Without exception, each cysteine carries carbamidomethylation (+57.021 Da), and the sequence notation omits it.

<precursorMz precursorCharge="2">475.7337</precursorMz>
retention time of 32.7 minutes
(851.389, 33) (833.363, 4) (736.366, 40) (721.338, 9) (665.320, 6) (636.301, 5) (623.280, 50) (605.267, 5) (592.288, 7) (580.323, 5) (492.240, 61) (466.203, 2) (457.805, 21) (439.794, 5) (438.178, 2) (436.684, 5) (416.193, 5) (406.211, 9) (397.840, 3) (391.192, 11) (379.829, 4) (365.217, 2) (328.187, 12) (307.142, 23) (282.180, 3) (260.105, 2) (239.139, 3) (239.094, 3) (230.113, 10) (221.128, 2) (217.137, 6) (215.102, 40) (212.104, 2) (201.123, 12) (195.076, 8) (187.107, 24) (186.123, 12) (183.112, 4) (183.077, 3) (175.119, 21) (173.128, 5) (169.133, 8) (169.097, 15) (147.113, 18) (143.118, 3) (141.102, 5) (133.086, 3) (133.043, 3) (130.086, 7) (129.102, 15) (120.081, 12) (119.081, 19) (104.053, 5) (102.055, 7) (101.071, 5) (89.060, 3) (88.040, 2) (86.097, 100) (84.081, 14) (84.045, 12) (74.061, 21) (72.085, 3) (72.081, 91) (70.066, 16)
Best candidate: VDLMTSER, probability 99%
Molecular formula: C38H67N11O15S
Explained intensity: 61%
Cleavages seen: 6 of 7
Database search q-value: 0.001
Ion assignments:
m/z 86.097: Imm-L/I
m/z 72.081: Imm-V
m/z 492.240: y4
m/z 623.280: y5
m/z 736.366: y6
m/z 215.102: b2
m/z 851.389: y7
m/z 187.107: a2
m/z 175.119: y1
m/z 74.061: Imm-T
m/z 328.187: b3
m/z 84.045: Imm-E-H2O
m/z 391.192: y3
m/z 102.055: Imm-E
m/z 605.267: y5-H2O
m/z 104.053: Imm-M
m/z 88.040: Imm-D

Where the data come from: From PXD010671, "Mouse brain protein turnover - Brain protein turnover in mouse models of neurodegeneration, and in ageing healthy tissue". The sample was taken from Mus musculus. The study combines metabolic labelling of live mice with heavy lysine (K6) and proteomic profiling to measure protein turnover and abundance in brain and spinal cord. Mouse models of neurodegeneration (TgCRND8, App NL-F knockin, SOD1-G93A) at presymptomatic and symptomatic ages are compared with age-matched wild-type mice, and ageing wild-type mice are also compared. Sample conditions: medium: heavy lysine (13C6-lysine) diet. Digested with trypsin. Mass spectrometer Q Exactive, fragmentation HCD.